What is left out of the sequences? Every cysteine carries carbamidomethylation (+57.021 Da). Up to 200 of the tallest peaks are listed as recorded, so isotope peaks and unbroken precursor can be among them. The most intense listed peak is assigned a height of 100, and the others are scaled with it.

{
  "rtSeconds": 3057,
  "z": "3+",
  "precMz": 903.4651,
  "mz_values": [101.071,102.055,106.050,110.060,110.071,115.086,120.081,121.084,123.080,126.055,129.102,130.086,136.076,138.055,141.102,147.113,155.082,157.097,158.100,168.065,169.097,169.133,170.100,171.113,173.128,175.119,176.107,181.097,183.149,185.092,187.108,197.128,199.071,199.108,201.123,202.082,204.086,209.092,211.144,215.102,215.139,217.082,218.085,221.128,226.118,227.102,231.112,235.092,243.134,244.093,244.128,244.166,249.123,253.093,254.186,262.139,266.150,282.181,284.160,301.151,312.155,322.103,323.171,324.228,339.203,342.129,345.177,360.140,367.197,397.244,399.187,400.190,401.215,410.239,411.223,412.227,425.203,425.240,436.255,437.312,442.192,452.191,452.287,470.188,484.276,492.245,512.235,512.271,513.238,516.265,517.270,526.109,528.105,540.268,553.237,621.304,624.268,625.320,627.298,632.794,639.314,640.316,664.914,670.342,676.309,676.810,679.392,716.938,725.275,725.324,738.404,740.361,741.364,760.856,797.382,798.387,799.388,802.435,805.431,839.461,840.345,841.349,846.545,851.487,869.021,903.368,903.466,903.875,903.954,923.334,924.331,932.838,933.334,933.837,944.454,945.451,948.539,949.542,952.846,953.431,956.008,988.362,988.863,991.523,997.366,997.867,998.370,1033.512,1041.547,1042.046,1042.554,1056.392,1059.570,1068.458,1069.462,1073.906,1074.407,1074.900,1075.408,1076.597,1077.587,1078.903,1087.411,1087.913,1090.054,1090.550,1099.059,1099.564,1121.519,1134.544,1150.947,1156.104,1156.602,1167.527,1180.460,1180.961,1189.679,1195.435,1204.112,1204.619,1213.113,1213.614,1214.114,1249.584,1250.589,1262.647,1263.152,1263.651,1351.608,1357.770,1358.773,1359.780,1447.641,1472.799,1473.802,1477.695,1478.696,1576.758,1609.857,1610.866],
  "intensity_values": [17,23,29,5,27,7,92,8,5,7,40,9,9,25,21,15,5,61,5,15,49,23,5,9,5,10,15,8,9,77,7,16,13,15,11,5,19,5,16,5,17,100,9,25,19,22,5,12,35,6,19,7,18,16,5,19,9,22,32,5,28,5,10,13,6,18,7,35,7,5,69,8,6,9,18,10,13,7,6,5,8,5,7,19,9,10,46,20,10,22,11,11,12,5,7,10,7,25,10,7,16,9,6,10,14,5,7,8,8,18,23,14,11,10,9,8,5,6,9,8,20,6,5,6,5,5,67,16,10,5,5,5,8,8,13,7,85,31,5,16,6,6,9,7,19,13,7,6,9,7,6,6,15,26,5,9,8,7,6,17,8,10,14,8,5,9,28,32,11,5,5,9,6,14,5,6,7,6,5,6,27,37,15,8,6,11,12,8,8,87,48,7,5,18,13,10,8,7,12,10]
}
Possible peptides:
1) SPVDIDTATAQHDPALQPLLISYDK: confident, 99%
Elemental formula: C120H190N30O41
Monoisotopic mass: 2707.3705 Da
Cleavages seen: 18 of 24
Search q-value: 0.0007
Cleavage: one end was not made by the enzyme
Fragment assignments: 147.11: y(1); 262.14: y(2); 425.20: y(3); 512.24: y(4); 625.32: y(5); 738.40: y(6); 851.49: y(7); 948.54: y(8); 1076.60: y(9); 1189.68: y(10); 1357.77: y(12); 679.39: y(12)²⁺; 1472.80: y(13); 1609.86: y(14); 805.43: y(14)²⁺; 1041.55: y(19)²⁺; 1213.11: y(22)²⁺; 1262.65: y(23)²⁺; 185.09: b(2); 284.16: b(3); 399.19: b(4); 512.27: b(5); 627.30: b(6); 1351.61: b(13); 676.31: b(13)²⁺; 129.10: y(1)-H2O; 130.09: y(1)-NH3; 244.13: y(2)-H2O; 1059.57: y(9)-NH3; 1204.11: y(22)-H2O²⁺; 266.15: b(3)-H2O; 157.10: a(2); 484.28: a(5); 903.47: parent³⁺; 282.18: int PAL; 301.15: int TAQ; 312.16: int PVD; 324.23: int PLL; 339.20: int LQP; 345.18: int TATA; 410.24: int PALQ; 425.24: int PVDI; 437.31: int PLLI; 452.19: int AQHD; 452.29: int LQPL; 540.27: int PVDID; 101.07: Q immonium; 110.07: H immonium; 136.08: Y immonium; 158.10: a(2) iso1; 400.19: b(4) iso1; 513.24: y(4) iso1; 676.81: b(13)²⁺ iso1; 949.54: y(8) iso1; 1042.05: y(19)²⁺ iso1; 1042.55: y(19)²⁺ iso2; 1204.62: y(22)-H2O²⁺ iso1; 1213.61: y(22)²⁺ iso1; 1214.11: y(22)²⁺ iso2; 1263.15: y(23)²⁺ iso1; 1263.65: y(23)²⁺ iso2; 1358.77: y(12) iso1; 1359.78: y(12) iso2; 1473.80: y(13) iso1; 1610.87: y(14) iso1

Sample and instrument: Sample organism: Mus musculus. Conditions of this sample: material: blood plasma. Proteins were digested with trypsin. Precursor fragmentation: HCD.